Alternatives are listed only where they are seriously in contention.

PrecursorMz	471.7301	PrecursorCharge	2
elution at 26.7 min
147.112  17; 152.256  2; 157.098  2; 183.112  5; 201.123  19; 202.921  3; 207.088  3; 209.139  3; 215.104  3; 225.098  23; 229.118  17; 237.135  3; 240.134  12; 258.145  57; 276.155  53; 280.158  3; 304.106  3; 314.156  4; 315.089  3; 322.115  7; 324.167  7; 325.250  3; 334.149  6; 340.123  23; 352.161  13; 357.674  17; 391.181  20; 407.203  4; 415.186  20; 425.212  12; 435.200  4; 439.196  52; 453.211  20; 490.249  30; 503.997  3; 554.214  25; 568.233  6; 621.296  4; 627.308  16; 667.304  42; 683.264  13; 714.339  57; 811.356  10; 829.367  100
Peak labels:
147.112 → y1+
276.155 → y2+
391.181 → y3+
490.249 → y4+
627.308 → y5+
314.156 → y5++
714.339 → y6+
357.674 → y6++
829.367 → y7+
415.186 → y7++
229.118 → b2+
453.211 → b4+
667.304 → b6+
258.145 → y2-H2O+
811.356 → y7-H2O+
435.200 → b4-H2O+
201.123 → a2+
425.212 → a4+
207.088 → SH-H2O internal
209.139 → HV-CO internal
215.104 → VD internal
225.098 → SH internal
237.135 → HV internal
322.115 → DSH-H2O internal
324.167 → SHV internal
340.123 → DSH internal
352.161 → HVD internal
Assignment: IDSHVDEK
ID confidence: confident, 99%
Mods: none
Precursor error: +0.2 ppm
Cleavages seen: 7 of 7
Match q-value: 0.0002
Residues the ladder does not order: none

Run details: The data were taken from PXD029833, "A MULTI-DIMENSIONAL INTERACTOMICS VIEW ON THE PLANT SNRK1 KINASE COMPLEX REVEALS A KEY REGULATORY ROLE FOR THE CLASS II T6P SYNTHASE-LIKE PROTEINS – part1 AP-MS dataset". The sample is from Arabidopsis thaliana. The digesting enzyme was trypsin.